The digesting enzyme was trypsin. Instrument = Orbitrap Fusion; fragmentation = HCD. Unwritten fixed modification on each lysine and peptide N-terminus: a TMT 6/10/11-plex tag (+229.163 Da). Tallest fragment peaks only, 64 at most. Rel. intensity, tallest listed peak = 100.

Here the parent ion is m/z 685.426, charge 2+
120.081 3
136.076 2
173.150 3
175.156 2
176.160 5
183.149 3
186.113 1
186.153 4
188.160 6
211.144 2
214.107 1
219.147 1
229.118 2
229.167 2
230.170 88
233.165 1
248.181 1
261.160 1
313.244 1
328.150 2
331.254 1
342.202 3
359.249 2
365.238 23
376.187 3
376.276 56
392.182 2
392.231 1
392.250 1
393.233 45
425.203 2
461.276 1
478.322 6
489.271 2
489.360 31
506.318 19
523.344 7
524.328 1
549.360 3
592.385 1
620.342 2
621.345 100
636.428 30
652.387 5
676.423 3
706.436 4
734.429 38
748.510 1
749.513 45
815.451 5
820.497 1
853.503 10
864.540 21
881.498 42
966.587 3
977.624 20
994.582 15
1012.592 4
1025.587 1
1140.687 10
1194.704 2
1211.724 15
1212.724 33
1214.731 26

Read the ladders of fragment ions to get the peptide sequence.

The precursor ion (m/z 685.426, charge 2+) has a neutral mass of 1368.837 Da.

Beginning at water plus a proton (19.018), read the y ions from the C-terminus:
y1 376.276: +357.258 = K(+229.16)
y2 489.360: +113.084 = L/I
y3 636.428: +147.068 = F
y4 749.513: +113.085 = L/I
y5 864.540: +115.027 = D
y6 977.624: +113.084 = L/I
Beyond the last y ion, up to the whole peptide (MH+): 392.22 = Y with the terminal +229.16

b ions in order from the N-terminus, measured from a proton (1.007):
b1 393.233: +392.226 = Y with the terminal +229.16
b2 506.318: +113.085 = L/I
b3 621.345: +115.027 = D
b4 734.429: +113.084 = L/I
b5 881.498: +147.069 = F
b6 994.582: +113.084 = L/I
From the last b ion to the whole peptide (MH+, less water): 357.25 = K(+229.16)

Peptide match YLDLFIK; calc. mass 1368.842 Da. The ladders do not distinguish L from I.

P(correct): 99%
Interpreted peaks: immonium F (120.081) | immonium Y (136.076) | int. LD (229.118) | intact tag (230.170) | int. LF-CO (233.165) | int. LF (261.160) | int. LDL (342.202) | y(1)-NH3 (359.249) | a(1) (365.238) | int. DLF (376.187) | y(1) (376.276) | b(1) (393.233) | a(2) (478.322) | int. LDLF (489.271) | y(2) (489.360) | b(2) (506.318) | b(3) (621.345) | y(3) (636.428) | precursor-H2O++ (676.423) | a(4) (706.436) | b(4) (734.429) | y(4) (749.513) | a(5) (853.503) | y(5) (864.540) | b(5) (881.498) | a(6) (966.587) | y(6) (977.624) | b(6) (994.582)